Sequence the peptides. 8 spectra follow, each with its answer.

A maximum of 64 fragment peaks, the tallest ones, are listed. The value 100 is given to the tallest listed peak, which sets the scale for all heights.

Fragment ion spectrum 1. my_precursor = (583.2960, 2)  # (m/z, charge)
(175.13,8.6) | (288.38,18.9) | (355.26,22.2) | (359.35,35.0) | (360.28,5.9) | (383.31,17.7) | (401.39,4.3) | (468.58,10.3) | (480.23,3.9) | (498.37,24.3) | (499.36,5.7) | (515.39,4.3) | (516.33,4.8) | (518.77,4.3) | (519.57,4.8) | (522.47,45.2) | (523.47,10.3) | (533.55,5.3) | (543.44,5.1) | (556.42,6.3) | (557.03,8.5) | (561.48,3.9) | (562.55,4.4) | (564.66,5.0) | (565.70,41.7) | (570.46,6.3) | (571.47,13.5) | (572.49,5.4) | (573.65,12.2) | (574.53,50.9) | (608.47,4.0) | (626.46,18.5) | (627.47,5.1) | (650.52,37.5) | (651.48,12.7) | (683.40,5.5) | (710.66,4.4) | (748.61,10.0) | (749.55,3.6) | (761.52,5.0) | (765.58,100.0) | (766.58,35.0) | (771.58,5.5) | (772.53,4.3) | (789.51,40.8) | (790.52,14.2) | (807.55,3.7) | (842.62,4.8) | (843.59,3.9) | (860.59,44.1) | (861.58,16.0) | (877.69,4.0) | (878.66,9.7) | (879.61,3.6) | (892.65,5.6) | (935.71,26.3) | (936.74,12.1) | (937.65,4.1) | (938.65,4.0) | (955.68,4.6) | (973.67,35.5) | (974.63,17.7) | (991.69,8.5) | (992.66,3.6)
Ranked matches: {"ETGLDQYAIR": "99%"}
Elemental formula: C50H80N14O18 | Error: -0.0 ppm | Share of listed intensity explained: 71% | Residues whose order the peaks leave open: E1-T2
Fragment matches: 765.58 -> y6, 574.53 -> precursor-H2O++, 522.47 -> y4, 860.59 -> b8-H2O or y7-H2O, 789.51 -> b7-H2O, 650.52 -> y5, 973.67 -> b9-H2O, 359.35 -> y3, 766.58 -> y6 M+1, 935.71 -> y8, 498.37 -> b5-H2O, 288.38 -> y2, 626.46 -> b6-H2O, 383.31 -> b4-H2O, 651.48 -> y5 M+1, 936.74 -> y8 M+1, 523.47 -> y4 M+1, 468.58 -> y8++, 748.61 -> y6-NH3, 878.66 -> y7, 175.13 -> y1, 991.69 -> b9, 360.28 -> y3 M+1, 499.36 -> b5-H2O M+1, 516.33 -> b5, 401.39 -> b4, 807.55 -> b7, 992.66 -> b9 M+1, 749.55 -> y6-NH3 M+1, 879.61 -> y7 M+1

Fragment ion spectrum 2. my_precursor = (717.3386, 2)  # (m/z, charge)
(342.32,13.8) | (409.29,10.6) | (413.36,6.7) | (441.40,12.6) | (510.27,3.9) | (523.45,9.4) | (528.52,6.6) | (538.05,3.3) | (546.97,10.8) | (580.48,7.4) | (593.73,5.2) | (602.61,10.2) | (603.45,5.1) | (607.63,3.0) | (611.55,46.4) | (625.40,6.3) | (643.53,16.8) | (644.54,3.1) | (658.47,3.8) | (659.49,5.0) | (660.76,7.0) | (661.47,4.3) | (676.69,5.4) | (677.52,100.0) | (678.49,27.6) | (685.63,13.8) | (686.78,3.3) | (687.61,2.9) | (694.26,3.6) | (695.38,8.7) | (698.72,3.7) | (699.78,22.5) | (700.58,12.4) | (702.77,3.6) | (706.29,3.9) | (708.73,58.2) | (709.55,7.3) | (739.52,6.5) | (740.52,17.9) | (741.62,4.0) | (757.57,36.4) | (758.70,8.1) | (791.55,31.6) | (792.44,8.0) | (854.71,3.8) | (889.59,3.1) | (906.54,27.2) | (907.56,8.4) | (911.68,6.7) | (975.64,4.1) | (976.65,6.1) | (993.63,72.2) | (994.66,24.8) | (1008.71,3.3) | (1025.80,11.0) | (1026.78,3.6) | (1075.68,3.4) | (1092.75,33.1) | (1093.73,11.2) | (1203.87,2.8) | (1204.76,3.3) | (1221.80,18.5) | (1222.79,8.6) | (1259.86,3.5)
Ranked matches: {"IVEVSDNPGNSM(ox)R": "99%"}
Elemental formula: C57H96N18O23S | Error: +0.7 ppm | Share of listed intensity explained: 83% | Residues whose order the peaks leave open: I1-V2, S11-M12
Fragment matches: 677.52 -> y6, 993.63 -> y9, 708.73 -> precursor-H2O++, 611.55 -> y11++, 757.57 -> b7, 1092.75 -> y10, 791.55 -> y7, 678.49 -> y6 M+1, 906.54 -> y8, 994.66 -> y9 M+1, 1221.80 -> y11, 740.52 -> b7-NH3, 643.53 -> b6, 342.32 -> b3, 441.40 -> b4, 1093.73 -> y10 M+1, 1025.80 -> b10, 546.97 -> y10++, 409.29 -> y3, 602.61 -> y11-H2O++, 523.45 -> y4, 1222.79 -> y11 M+1, 907.56 -> y8 M+1, 758.70 -> b7 M+1, 792.44 -> y7 M+1, 580.48 -> y5, 911.68 -> b9, 528.52 -> b5, 739.52 -> b7-H2O, 976.65 -> y9-NH3, 659.49 -> y6-H2O, 975.64 -> y9-H2O, 741.62 -> b7-NH3 M+1, 854.71 -> b8, 1026.78 -> b10 M+1, 1259.86 -> b12, 1075.68 -> y10-NH3, 1204.76 -> y11-NH3, 1008.71 -> b10-NH3, 644.54 -> b6 M+1, 889.59 -> y8-NH3

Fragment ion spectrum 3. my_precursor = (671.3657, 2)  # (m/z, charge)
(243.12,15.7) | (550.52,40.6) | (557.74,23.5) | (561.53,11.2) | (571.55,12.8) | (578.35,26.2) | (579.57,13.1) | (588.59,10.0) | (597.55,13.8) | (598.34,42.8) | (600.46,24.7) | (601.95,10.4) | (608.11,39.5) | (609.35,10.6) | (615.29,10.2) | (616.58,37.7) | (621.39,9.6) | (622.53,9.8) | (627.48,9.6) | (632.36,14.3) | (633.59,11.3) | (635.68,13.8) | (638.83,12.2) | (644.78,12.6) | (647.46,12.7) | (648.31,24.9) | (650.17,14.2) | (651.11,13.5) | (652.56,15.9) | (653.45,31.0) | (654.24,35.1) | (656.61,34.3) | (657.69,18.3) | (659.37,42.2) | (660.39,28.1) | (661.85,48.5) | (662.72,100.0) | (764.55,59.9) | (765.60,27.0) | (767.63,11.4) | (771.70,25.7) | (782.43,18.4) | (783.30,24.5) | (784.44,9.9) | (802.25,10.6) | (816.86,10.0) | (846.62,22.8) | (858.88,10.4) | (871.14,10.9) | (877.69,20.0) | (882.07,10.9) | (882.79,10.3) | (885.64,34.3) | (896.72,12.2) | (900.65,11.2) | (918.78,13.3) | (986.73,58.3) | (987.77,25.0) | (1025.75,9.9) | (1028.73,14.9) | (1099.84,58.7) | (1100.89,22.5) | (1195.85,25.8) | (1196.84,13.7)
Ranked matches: {"IEITNDPLEAVK": "99%"}
Elemental formula: C59H100N14O21 | Error: -1.4 ppm | Share of listed intensity explained: 35% | Residues whose order the peaks leave open: P7-L8, A10-V11
Fragment matches: 662.72 -> precursor-H2O++, 1099.84 -> y10, 986.73 -> y9, 550.52 -> y10++, 656.61 -> y6, 885.64 -> y8, 1195.85 -> b11, 771.70 -> y7, 987.77 -> y9 M+1, 1100.89 -> y10 M+1, 657.69 -> y6 M+1, 1196.84 -> b11 M+1, 571.55 -> b5, 896.72 -> b8, 615.29 -> y11++, 1025.75 -> b9

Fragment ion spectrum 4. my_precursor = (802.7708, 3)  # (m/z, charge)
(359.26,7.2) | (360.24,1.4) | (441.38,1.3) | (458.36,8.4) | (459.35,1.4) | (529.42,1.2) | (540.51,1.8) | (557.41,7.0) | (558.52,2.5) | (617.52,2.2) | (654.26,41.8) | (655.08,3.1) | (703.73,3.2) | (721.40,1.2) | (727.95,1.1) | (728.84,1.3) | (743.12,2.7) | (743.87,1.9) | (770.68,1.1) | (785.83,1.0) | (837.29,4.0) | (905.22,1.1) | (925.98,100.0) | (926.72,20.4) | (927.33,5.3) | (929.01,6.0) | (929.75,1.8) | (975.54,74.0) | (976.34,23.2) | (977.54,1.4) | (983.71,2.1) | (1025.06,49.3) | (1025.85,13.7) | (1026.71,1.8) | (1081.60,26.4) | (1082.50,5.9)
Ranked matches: {"NMLVVPPGSGIVHQVNLEYLAR": "90%"}
Elemental formula: C108H176N30O30S | Error: +0.7 ppm | Share of listed intensity explained: 39% | Residues whose order the peaks leave open: N1-V4, P7-R22
Fragment matches: 925.98 -> y17++, 654.26 -> b6, 458.36 -> b4, 557.41 -> b5, 655.08 -> b6 M+1, 558.52 -> b5 M+1, 617.52 -> y17+++, 459.35 -> b4 M+1

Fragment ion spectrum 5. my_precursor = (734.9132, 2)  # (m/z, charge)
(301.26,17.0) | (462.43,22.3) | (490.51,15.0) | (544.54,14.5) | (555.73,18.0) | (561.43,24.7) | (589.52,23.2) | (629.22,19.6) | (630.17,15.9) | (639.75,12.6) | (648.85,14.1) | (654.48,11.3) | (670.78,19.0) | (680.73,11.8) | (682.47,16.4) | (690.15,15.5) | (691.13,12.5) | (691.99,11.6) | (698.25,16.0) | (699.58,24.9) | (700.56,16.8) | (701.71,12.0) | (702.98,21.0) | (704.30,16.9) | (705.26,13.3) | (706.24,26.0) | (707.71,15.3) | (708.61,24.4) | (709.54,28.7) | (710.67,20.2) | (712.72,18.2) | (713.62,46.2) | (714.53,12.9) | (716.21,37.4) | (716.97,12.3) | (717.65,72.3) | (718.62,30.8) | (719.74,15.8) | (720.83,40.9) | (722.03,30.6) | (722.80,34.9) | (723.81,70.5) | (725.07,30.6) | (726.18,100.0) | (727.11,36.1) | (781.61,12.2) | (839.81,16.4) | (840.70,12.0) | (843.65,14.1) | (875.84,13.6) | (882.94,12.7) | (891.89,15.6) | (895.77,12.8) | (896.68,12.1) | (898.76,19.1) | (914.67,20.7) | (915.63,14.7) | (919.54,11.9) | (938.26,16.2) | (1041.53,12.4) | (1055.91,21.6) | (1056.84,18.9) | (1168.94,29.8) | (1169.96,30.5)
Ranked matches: {"HYISEQGVPIVVK": "90%"}
Elemental formula: C68H109N17O19 | Error: +2.2 ppm | Share of listed intensity explained: 17% | Residues whose order the peaks leave open: H1-Y2, S4-E5, Q6-G7, P9-K13
Fragment matches: 726.18 -> precursor-H2O++, 1168.94 -> y11, 1055.91 -> y10, 914.67 -> b8, 555.73 -> y5, 301.26 -> b2, 839.81 -> y8, 915.63 -> b8 M+1, 654.48 -> y6

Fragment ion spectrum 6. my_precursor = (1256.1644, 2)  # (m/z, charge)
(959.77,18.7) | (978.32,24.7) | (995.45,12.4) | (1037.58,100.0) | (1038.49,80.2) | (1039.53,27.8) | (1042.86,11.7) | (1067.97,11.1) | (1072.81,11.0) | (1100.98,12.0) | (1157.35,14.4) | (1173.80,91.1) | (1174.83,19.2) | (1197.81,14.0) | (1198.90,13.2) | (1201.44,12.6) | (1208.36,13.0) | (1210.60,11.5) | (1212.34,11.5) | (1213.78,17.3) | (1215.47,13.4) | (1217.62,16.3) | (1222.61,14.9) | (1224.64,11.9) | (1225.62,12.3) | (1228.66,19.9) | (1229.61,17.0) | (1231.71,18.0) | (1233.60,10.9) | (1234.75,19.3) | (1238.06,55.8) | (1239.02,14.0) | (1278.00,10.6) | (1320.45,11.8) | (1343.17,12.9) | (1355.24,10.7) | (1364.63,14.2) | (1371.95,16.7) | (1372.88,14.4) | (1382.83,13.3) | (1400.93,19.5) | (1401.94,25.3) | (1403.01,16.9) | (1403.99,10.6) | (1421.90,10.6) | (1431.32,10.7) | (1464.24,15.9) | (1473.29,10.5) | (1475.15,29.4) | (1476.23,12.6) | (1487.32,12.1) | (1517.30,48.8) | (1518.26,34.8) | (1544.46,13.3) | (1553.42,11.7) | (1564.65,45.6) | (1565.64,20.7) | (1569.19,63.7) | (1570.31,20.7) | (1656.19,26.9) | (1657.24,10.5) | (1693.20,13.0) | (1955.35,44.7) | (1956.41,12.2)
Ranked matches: {"VVTQEPTTSPVDGQIALTDLEAVK": "90%"}
Elemental formula: C109H183N27O40 | Error: +1.1 ppm | Share of listed intensity explained: 19% | Residues whose order the peaks leave open: T3-Q4, P6-T8, P10-Q14, A16-K24
Fragment matches: 1569.19 -> y15, 1955.35 -> y19, 1656.19 -> y16, 978.32 -> y19++, 1570.31 -> y15 M+1, 959.77 -> y9, 1157.35 -> y22++, 1956.41 -> y19 M+1, 1042.86 -> y20++, 1072.81 -> y10, 1421.90 -> b14-H2O, 1657.24 -> y16 M+1

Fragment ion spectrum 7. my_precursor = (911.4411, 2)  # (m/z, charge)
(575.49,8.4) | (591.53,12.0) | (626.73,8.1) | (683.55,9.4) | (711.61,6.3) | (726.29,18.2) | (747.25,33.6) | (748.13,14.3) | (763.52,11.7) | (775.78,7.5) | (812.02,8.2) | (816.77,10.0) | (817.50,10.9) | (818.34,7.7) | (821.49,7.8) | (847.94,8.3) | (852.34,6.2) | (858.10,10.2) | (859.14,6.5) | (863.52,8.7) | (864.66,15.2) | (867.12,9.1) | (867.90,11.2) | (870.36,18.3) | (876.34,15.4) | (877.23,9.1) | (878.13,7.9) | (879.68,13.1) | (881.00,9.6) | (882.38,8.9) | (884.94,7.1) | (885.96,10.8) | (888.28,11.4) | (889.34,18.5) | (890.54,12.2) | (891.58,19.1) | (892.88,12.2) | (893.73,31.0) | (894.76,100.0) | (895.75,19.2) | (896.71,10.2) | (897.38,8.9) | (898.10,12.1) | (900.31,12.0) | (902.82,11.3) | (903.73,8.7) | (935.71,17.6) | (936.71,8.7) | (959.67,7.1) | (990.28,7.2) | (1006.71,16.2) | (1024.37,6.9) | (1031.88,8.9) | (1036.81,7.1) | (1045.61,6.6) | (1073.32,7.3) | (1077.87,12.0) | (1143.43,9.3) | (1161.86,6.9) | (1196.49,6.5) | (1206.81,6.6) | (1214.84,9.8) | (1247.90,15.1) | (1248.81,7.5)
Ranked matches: {"SPINYSESQLQNASQR": "90%"}
Elemental formula: C75H120N24O29 | Error: +1.3 ppm | Share of listed intensity explained: 9% | Residues whose order the peaks leave open: S1-E7, S8-Q9, L10-R16
Fragment matches: 1006.71 -> b9, 1247.90 -> y11 or b11, 902.82 -> precursor-H2O++, 816.77 -> y7, 1031.88 -> y9, 575.49 -> y5 or b5

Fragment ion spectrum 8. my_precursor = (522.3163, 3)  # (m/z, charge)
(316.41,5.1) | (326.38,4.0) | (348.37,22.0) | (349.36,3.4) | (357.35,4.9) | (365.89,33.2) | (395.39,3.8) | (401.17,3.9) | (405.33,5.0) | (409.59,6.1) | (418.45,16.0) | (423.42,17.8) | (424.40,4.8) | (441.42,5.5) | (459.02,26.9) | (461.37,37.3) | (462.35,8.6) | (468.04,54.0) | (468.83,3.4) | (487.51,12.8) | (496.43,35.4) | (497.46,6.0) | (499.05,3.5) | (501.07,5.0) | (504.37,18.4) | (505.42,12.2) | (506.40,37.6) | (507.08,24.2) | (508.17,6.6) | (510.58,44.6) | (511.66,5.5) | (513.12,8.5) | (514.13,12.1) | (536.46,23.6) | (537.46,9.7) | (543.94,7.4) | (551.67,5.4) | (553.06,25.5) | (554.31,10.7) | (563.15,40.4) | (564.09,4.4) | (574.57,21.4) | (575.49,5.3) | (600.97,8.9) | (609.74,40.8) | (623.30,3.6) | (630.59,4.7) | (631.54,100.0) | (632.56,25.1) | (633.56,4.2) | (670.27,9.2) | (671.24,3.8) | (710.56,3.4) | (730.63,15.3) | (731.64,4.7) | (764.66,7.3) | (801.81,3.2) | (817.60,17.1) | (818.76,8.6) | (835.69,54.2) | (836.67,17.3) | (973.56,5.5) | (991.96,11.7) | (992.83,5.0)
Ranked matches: {"EPTLIPLAVGLLNSK": "99%"}
Elemental formula: C72H125N17O21 | Error: +2.2 ppm | Share of listed intensity explained: 75% | Residues whose order the peaks leave open: E1-P2, T3-L4, P6-L7, N13-K15
Fragment matches: 631.54 -> y6, 835.69 -> b8, 468.04 -> b9++, 609.74 -> b12++, 563.15 -> y11++, 506.40 -> y10++, 461.37 -> y4, 496.43 -> b10++, 365.89 -> y7++, 459.02 -> b9-H2O++, 553.06 -> b11++, 632.56 -> y6 M+1, 536.46 -> b5-H2O, 348.37 -> y3, 574.57 -> y5, 423.42 -> b4-H2O, 836.67 -> b8 M+1, 817.60 -> b8-H2O, 418.45 -> b8++, 730.63 -> y7, 487.51 -> b10-H2O++, 537.46 -> b5-H2O M+1, 670.27 -> y13++, 462.35 -> y4 M+1, 818.76 -> b8-H2O M+1, 543.94 -> b11-H2O++, 764.66 -> b7, 441.42 -> b4, 575.49 -> y5 M+1, 316.41 -> y6++, 424.40 -> b4-H2O M+1, 731.64 -> y7 M+1

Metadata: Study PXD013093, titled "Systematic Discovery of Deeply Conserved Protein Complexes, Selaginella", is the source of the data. organism=Selaginella moellendorffii. Digestion: trypsin. Data acquired on Orbitrap Fusion Lumos. Fragment masses are of low resolution, good to about 0.5 m/z.